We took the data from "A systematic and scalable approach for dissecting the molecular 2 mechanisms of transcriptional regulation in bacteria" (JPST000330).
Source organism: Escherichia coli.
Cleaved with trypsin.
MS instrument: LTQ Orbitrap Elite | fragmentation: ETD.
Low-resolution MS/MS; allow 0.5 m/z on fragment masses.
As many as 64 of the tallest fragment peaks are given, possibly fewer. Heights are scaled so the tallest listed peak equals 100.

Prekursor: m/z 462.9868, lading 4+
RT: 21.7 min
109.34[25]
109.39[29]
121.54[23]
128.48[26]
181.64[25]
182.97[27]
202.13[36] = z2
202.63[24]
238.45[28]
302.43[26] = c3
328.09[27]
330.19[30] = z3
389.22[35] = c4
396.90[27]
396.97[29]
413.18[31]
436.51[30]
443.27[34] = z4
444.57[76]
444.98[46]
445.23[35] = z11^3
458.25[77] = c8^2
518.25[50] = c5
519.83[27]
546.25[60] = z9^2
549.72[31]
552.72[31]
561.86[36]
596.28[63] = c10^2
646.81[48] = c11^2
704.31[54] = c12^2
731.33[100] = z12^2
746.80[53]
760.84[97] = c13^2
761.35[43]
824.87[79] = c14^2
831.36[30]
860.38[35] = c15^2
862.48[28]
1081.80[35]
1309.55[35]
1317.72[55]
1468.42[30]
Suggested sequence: GRASELQRM[Oxidation]ETDLQAK
Confidence: confident
Modified residues: oxidation on M9 | Theoretical neutral mass: 1847.9160 Da | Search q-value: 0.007 | Protein match: Chaperone protein Skp (skp, P0AEU9) | Residues: 52-67 | Taxon: Escherichia coli | Residues whose order the peaks leave open: G1-A3, L6-Q7, M9-E10